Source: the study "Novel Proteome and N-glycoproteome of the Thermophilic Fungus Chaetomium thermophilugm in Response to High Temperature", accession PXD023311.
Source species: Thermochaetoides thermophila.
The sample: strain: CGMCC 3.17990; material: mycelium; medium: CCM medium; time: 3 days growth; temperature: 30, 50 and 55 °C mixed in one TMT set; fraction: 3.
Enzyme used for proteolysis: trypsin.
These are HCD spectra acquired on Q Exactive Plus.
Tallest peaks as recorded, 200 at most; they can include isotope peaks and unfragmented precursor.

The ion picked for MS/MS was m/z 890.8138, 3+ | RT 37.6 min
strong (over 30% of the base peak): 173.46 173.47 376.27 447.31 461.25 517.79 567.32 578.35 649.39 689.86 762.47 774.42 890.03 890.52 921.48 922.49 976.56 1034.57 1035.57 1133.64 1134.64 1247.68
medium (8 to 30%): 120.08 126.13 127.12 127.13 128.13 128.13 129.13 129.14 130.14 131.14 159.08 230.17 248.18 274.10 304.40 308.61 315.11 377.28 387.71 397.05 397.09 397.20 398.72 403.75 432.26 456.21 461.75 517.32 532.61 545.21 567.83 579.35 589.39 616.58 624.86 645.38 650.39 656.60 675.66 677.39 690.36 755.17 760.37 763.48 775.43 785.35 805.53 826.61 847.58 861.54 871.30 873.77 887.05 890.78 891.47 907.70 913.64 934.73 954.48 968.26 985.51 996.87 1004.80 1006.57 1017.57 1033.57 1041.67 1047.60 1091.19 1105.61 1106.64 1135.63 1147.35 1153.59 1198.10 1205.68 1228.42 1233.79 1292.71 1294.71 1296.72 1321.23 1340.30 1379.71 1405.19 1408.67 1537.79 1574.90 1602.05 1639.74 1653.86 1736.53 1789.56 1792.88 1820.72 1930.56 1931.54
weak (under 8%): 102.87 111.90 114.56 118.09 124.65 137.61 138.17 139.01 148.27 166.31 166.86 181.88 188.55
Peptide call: [+229.1629]-STVQEFLVNMSASADVLAMAK[+229.1629] [firm]
Mods: a TMT 6/10/11-plex tag on the N-terminus and a TMT 6/10/11-plex tag on K21
Monoisotopic mass: 2669.4174 Da
Matched intensity: 50%
Bond coverage: 17 of 20
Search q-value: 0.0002
Organism: Chaetomium thermophilum
Neutral mass: 2669.420 Da
Annotation: 649.39 (y4) | 1034.57 (b7) | 578.35 (y3) | 921.48 (b6) | 1133.64 (b8) | 376.27 (y1) | 774.42 (b5) | 762.47 (y5) | 1134.64 (b8 13C) | 447.31 (y2) | 976.56 (y7) | 1247.68 (b9) | 922.49 (b6 13C) | 1035.57 (b7 13C) | 230.17 (intact tag) | 120.08 (F immonium) | 127.13 (reporter) | 127.12 (reporter) | 763.48 (y5 13C) | 1292.71 (y11) | 1047.60 (y8) | 645.38 (b4) | 129.13 (reporter) | 861.54 (y6) | 131.14 (reporter) | 128.13 (reporter) | 650.39 (y4 13C) | 129.14 (reporter) | 128.13 (reporter) | 517.32 (b3) | 1537.79 (y13) | 126.13 (reporter) | 1205.68 (y10) | 377.28 (y1 13C) | 579.35 (y3 13C) | 130.14 (reporter) | 159.08 (int SA) | 274.10 (int SAD)